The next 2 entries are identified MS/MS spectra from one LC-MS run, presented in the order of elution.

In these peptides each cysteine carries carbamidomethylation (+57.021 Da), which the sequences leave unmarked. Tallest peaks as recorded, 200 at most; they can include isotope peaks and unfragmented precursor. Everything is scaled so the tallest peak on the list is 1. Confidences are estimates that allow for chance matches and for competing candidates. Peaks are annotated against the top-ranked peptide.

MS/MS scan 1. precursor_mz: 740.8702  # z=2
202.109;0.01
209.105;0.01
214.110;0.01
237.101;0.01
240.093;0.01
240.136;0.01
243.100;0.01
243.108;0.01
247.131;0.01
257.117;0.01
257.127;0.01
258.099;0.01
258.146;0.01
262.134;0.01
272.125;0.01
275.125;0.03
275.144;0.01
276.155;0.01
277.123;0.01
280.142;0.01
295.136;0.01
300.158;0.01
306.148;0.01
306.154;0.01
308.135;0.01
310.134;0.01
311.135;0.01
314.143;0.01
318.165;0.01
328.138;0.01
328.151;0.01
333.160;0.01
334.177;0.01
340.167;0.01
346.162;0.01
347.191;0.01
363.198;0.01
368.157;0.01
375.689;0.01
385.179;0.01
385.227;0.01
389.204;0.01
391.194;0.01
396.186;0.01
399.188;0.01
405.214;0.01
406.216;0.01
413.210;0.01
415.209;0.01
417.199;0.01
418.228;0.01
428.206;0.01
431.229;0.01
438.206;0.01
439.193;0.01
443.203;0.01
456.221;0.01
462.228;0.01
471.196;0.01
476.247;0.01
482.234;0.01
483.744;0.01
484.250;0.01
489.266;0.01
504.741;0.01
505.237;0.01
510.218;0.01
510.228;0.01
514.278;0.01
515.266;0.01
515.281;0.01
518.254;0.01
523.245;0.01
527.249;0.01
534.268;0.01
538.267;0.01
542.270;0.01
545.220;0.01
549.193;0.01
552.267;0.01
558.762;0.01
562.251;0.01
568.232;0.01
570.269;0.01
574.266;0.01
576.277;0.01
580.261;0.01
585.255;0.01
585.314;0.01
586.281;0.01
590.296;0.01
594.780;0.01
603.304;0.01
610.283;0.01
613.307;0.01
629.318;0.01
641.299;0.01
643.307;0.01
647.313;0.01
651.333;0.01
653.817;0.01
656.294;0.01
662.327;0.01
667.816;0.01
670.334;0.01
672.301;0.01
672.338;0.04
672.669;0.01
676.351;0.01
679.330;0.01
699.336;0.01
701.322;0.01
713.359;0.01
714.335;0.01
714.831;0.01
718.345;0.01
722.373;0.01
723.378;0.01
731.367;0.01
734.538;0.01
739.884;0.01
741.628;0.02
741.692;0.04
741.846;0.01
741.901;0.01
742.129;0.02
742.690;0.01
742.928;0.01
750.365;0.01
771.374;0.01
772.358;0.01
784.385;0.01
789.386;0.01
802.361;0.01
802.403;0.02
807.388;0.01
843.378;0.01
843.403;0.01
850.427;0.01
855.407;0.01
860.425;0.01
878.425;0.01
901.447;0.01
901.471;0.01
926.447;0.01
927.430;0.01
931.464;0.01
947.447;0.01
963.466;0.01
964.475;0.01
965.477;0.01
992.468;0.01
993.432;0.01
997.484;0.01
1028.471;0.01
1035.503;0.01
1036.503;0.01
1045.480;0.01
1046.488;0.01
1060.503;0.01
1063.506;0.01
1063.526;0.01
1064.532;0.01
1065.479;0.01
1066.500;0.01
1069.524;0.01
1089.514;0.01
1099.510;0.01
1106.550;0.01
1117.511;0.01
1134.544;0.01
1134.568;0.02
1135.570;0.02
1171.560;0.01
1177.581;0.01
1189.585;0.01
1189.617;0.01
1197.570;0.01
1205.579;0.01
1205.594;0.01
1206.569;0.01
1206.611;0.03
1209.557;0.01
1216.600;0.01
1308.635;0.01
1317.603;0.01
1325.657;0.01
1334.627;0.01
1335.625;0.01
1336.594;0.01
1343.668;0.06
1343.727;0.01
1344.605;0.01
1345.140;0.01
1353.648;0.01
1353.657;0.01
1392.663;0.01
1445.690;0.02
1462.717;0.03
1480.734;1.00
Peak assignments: 276.155 = y2, 347.191 = y3, 418.228 = y4, 489.266 = y5, 603.304 = y6, 731.367 = y8, 802.403 = y9, 901.471 = y10, 1135.570 = y12, 1206.611 = y13, 1343.668 = y14, 672.338 = y14(2+), 275.125 = b2, 346.162 = b3, 417.199 = b4, 580.261 = b5, 679.330 = b6, 750.365 = b7, 375.689 = b7(2+), 807.388 = b8, 878.425 = b9, 992.468 = b10, 1063.506 = b11, 1134.544 = b12, 1205.579 = b13, 1334.627 = b14, 667.816 = b14(2+), 258.146 = y2-H2O, 586.281 = y6-NH3, 713.359 = y8-H2O, 714.335 = y8-NH3, 1189.585 = y13-NH3, 1325.657 = y14-H2O, 257.117 = b2-H2O, 328.151 = b3-H2O, 399.188 = b4-H2O, 562.251 = b5-H2O, 523.245 = b11-H2O(2+), 1117.511 = b12-NH3, 594.780 = b13-NH3(2+), 1317.603 = b14-NH3, 247.131 = a2, 318.165 = a3, 389.204 = a4, 552.267 = a5, 651.333 = a6, 722.373 = a7, 850.427 = a9, 964.475 = a10, 1035.503 = a11, 1106.550 = a12, 1177.581 = a13, 1480.734 = precursor, 723.378 = a7 13C, 965.477 = a10 13C, 1036.503 = a11 13C
Ranking: {"HHAAYVAGANAAAEK": "strong, 90%"}
Species: Akkermansia muciniphila

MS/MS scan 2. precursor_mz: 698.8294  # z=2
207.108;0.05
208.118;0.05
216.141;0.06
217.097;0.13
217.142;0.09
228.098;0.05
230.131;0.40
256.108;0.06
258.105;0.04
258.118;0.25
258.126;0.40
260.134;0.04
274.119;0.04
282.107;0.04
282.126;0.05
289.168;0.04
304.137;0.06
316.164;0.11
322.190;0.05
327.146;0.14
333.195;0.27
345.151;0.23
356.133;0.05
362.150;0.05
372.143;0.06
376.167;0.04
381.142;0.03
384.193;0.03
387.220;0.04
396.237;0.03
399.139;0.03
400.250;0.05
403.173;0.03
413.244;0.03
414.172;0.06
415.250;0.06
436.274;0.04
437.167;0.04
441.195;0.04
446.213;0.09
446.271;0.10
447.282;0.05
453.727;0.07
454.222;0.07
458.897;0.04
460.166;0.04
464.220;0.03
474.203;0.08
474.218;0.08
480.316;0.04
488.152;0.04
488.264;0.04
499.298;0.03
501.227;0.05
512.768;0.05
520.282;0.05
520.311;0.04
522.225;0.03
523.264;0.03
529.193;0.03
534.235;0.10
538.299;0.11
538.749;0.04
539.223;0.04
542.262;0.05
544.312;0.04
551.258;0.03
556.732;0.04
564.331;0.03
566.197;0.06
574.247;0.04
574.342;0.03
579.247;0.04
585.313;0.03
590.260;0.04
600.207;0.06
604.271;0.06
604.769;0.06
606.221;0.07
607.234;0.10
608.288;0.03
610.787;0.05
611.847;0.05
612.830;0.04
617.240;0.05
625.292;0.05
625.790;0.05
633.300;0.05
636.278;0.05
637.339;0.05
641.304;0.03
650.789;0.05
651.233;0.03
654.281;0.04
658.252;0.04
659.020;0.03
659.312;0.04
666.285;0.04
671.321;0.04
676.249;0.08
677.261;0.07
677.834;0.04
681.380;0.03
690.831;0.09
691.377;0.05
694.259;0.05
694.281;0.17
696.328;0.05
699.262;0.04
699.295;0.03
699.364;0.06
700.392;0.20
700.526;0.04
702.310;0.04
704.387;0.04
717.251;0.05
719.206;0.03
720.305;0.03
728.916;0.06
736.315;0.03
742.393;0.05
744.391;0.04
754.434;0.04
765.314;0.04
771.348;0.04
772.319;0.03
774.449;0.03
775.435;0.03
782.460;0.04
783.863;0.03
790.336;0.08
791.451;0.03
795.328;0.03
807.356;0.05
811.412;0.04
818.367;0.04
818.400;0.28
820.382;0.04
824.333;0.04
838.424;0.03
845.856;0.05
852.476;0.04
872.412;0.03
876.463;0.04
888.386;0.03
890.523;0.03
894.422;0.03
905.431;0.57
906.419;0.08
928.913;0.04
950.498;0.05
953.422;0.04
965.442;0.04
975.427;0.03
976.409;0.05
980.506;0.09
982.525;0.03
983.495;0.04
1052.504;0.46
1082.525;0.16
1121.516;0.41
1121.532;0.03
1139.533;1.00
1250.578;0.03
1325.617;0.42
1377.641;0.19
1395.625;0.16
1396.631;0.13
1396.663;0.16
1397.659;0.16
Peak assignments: 333.195 = y2, 446.271 = y3, 574.342 = y4, 818.400 = y6, 905.431 = y7, 1052.504 = y8, 1139.533 = y9, 1325.617 = y10, 258.126 = b2, 345.151 = b3, 579.247 = b5, 694.281 = b6, 316.164 = y2-NH3, 1121.516 = y9-H2O, 327.146 = b3-H2O, 474.218 = b4-H2O, 230.131 = a2, 551.258 = a5, 666.285 = a6, 256.108 = WS-H2O internal, 274.119 = WS internal, 437.167 = SFSD internal, 460.166 = SDEQ internal
Ranking: {"AWSFSDEQLWK": "very strong, 99%"}
Species: Akkermansia muciniphila

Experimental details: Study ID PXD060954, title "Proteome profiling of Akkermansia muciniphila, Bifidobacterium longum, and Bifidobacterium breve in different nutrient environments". Organism of origin: Akkermansia muciniphila ATCC BAA-835. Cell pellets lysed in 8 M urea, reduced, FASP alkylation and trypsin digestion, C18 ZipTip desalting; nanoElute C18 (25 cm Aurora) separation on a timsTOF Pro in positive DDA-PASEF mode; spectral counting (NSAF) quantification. Digestion enzyme: trypsin. Source instrument: timsTOF Pro.